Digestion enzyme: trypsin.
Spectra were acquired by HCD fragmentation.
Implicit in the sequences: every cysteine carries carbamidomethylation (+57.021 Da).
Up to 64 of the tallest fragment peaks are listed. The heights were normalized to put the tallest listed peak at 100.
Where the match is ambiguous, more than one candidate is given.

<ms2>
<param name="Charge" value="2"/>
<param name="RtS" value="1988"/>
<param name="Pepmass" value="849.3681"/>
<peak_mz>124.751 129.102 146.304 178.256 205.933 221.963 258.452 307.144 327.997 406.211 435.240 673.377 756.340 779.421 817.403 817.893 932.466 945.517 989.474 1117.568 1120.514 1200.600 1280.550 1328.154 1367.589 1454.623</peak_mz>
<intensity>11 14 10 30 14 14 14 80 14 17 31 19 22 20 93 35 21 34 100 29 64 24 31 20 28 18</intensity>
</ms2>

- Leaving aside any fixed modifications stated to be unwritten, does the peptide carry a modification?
  No modification to report.

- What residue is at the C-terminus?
  Lysine, symbol K.

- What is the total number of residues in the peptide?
  Peptide length = 17 residues.

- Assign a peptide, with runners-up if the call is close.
  SGVSSCMGDSGGPLVCK [confident, 99%]

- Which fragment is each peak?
  129.10	y1-H2O
307.14	y2
406.21	y3
673.38	y6
932.47	y9
989.47	y10
1120.51	y11
1280.55	y12
1367.59	y13
1454.62	y14

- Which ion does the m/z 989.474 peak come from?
  That peak, m/z 989.474, is y10: the last 10 residues (GDSGGPLVCK), charge 1+.

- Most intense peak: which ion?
  m/z 989.474 represents y10, namely the last 10 residues (GDSGGPLVCK), charge 1+.